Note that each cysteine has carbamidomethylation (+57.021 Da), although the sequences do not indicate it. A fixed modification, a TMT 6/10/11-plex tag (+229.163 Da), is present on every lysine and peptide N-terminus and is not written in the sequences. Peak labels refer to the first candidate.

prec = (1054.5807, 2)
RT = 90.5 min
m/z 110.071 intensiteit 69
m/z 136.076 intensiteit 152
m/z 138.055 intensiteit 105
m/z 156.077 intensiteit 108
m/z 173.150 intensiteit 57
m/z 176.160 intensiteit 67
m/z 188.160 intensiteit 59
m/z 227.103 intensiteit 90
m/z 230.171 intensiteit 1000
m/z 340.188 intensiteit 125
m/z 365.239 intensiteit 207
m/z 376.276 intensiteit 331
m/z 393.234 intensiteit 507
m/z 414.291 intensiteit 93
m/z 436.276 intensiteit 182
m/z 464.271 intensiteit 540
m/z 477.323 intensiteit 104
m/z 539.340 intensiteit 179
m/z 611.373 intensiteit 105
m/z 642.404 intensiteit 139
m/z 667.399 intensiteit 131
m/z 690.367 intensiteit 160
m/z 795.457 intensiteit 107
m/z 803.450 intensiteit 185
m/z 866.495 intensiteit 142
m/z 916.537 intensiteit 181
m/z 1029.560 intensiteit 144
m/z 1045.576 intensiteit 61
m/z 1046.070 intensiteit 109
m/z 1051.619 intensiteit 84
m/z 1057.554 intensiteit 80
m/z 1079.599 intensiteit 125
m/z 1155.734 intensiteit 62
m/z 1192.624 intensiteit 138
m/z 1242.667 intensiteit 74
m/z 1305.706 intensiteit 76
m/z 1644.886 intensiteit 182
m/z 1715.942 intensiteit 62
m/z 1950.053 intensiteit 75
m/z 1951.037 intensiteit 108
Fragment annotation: y1 +K 376.276, y2 +Y 539.340, y3 +Q 667.399, y4 +Q 795.457, y5 +A 866.495, y6 +Y 1029.560, y7 +Y 1192.624, y8 +L 1305.706, y11 +PEL 1644.886, b1 +Y 393.234, b2 +A 464.271, b4 +PE 690.367, b5 +L 803.450, b6 +L 916.537, b7 +Y 1079.599, b8 +Y 1242.667, a1 365.239, a2 436.276, p-H2O²⁺ 1045.576, p-NH3²⁺ 1046.070, int PE 227.103, int PEL 340.188, Y immonium 136.076, cleaved tag 230.171
Possible peptides:
#1 YAPELLYYAQQYK (prob. 0.99)
Elemental formula: C96[13C]8H152N18[15N]2O26
Calculated mass: 2107.1396 Da
Mass error: +3.4 ppm
Matched intensity: 79%
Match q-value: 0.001
Protein match: Albumin (ALB, P49822)
Location: 174-186
Protein's organism: Canis lupus
Precursor neutral mass: 2107.147 Da
Order not fixed by the main ion series: P3-E4

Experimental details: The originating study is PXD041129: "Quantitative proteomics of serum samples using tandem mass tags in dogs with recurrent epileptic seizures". Organism: Canis lupus. Proteolytic enzyme: trypsin. Measurements were performed with Q Exactive as the instrument.